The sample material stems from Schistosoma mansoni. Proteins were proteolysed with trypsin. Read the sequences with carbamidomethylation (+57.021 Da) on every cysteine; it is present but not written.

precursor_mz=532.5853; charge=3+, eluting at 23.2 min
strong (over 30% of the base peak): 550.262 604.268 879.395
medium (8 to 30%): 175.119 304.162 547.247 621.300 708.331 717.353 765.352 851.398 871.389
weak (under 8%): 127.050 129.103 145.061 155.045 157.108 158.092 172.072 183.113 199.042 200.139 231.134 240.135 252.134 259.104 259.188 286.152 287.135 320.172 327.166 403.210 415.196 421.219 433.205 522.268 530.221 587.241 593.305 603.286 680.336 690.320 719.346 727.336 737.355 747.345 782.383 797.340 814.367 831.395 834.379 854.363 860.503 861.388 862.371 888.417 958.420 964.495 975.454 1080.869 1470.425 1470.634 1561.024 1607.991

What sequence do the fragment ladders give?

The precursor, m/z 532.5853 with charge state 3+, has neutral mass 1594.734 Da.

y series from the C-terminal end, starting value H2O + H+ (19.018):
y1 175.119: +156.101 = R
y2 304.162: +129.043 = E
y3 433.205: +129.043 = E
y4 547.247: +114.042 = N
y5 604.268: +57.021 = G
y6 717.353: +113.085 = L/I
y7 831.395: +114.042 = N
y8 888.417: +57.022 = G
y9 975.454: +87.037 = S
Final y -> MH+: 620.29 = an unread stretch

For the b series, read from the N-terminus and start from a proton (1.007):
b2 320.172: +319.165 = possibly R + Y
b3 421.219: +101.047 = T
b4 550.262: +129.043 = E
b5 621.300: +71.038 = A
b6 708.331: +87.031 = S
b7 765.352: +57.021 = G
b8 879.395: +114.043 = N

Reading, N- to C-terminus: [319.165]TEASGNLGNEER (unresolved stretches are given as masses). Read L as L or I.

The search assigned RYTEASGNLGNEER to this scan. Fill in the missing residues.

319.165 = RY (calculated 319.164)
Whole peptide: calculated 1594.734 Da, measured 1594.734.

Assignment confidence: 0.99
Peak assignments: internal SG-H2O at 127.050, internal SG at 145.061, y1-H2O at 157.108, y1-NH3 at 158.092, internal GN at 172.072, y1 at 175.119, internal SGN at 259.104, y2-H2O at 286.152, y2-NH3 at 287.135, y2 at 304.162, b2 at 320.172, b3-H2O at 403.210, y3-H2O at 415.196, b3 at 421.219, y3 at 433.205, a4 at 522.268, y4-NH3 at 530.221, y4 at 547.247, b4 at 550.262, y5-NH3 at 587.241, a5 at 593.305, b5-H2O at 603.286, y5 at 604.268, b5 at 621.300, a6 at 680.336, b6-H2O at 690.320, b6 at 708.331, y6 at 717.353, a7 at 737.355, b7-H2O at 747.345, b7 at 765.352, y7-NH3 at 814.367, y7 at 831.395, a8 at 851.398, b8-H2O at 861.388, b8-NH3 at 862.371, y8-NH3 at 871.389, b8 at 879.395, y8 at 888.417, y9-NH3 at 958.420, y9 at 975.454